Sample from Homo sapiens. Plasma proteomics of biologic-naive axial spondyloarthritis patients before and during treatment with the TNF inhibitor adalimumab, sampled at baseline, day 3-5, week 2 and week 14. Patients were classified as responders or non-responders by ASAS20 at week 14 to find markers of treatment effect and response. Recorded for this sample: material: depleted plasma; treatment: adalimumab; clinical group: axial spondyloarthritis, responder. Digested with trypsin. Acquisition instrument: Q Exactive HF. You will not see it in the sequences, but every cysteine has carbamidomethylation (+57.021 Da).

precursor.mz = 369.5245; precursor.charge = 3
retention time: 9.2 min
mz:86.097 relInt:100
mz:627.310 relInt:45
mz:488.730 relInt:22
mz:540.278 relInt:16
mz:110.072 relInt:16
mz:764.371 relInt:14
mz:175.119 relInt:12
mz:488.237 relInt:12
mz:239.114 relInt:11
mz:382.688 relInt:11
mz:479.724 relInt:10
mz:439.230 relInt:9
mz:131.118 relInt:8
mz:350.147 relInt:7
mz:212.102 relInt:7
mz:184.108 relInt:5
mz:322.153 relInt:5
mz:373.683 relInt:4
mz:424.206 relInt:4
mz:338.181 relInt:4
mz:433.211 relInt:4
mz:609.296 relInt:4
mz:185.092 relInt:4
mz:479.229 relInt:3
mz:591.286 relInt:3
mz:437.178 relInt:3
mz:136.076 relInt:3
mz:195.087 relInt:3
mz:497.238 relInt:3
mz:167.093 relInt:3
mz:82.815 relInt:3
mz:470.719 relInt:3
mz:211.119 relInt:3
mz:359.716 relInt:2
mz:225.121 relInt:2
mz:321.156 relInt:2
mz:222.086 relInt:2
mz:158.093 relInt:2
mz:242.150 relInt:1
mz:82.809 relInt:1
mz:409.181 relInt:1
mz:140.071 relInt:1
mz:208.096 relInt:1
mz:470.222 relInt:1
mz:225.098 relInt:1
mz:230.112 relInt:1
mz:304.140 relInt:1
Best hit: IQTHSTTYR [99%]
Mods: none; Formula: C47H75N15O16; Theoretical neutral mass: 1105.5516 Da; Error: +0.0 ppm; Backbone bonds with an ion: 8 of 8; Protein's organism: Homo sapiens
Labelled peaks: L/I immonium = 86.097 | H immonium = 110.072 | Y immonium = 136.076 | y1-NH3 = 158.093 | y1 = 175.119 | internal TH-CO = 211.119 | internal QT-H2O = 212.102 | internal HS = 225.098 | b2-NH3 = 225.121 | internal QT = 230.112 | internal TH = 239.114 | b2 = 242.150 | y2-NH3 = 321.156 | y2 = 338.181 | y6-H2O++ = 373.683 | y6++ = 382.688 | y7-H2O++ = 424.206 | y7++ = 433.211 | y3 = 439.230 | y8-H2O++ = 488.237 | y8-NH3++ = 488.730 | y8++ = 497.238 | y4 = 540.278 | y5-H2O = 609.296 | y5 = 627.310 | y6 = 764.371